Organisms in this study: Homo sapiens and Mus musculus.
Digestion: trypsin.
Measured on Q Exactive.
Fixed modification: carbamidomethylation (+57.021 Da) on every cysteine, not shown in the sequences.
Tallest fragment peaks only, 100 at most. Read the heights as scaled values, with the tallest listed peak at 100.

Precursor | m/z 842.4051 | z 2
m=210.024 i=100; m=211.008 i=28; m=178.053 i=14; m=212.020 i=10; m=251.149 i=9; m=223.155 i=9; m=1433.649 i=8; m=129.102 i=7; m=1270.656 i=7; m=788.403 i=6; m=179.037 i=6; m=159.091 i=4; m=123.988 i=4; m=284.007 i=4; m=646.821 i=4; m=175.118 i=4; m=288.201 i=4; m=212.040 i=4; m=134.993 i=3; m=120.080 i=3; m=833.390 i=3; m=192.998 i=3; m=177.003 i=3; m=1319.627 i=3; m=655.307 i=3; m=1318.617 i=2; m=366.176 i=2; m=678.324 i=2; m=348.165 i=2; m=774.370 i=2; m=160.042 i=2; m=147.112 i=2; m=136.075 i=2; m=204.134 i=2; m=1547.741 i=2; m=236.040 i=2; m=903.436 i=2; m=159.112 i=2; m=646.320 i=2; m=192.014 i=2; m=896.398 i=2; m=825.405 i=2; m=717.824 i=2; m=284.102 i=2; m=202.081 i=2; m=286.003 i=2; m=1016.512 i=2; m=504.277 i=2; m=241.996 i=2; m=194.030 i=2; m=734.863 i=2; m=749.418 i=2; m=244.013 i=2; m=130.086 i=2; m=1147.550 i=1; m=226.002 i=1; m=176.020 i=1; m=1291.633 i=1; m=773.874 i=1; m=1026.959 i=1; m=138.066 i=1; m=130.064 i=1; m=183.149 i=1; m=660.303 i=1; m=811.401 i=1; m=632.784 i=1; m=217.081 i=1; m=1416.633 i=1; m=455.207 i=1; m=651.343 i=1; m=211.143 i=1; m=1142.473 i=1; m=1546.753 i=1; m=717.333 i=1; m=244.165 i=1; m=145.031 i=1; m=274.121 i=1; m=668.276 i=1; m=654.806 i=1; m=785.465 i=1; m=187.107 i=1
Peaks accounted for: y1 (175.12) | y2 (288.20) | y4 (504.28) | y5 (651.34) | y6 (788.40) | y7 (903.44) | y8 (1016.51) | y9 (1147.55) | y11 (1318.62) | y12 (1433.65) | y12++ (717.33) | y13++ (773.87) | b2 (251.15) | b3 (366.18) | b6 (668.28) | b8 (896.40) | y12-NH3 (1416.63) | b3-H2O (348.17) | a2 (223.16) | p-H2O++ (833.39) | imm. F (120.08) | y13++ M+1 (774.37) | y11 M+1 (1319.63)
Candidate peptides:
1. HLDGNMLDHFSELR: fairly high
Theoretical neutral mass: 1682.7835 Da
Precursor mass error: +7.2 ppm
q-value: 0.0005
Protein: Clustered mitochondria protein homolog (Cluh, Q5SW19)
Position in protein: 92-105
Protein's organism: Mus musculus
Specificity: one end was not made by the enzyme
Order not shown by the fragments: G4-N5, S11-E12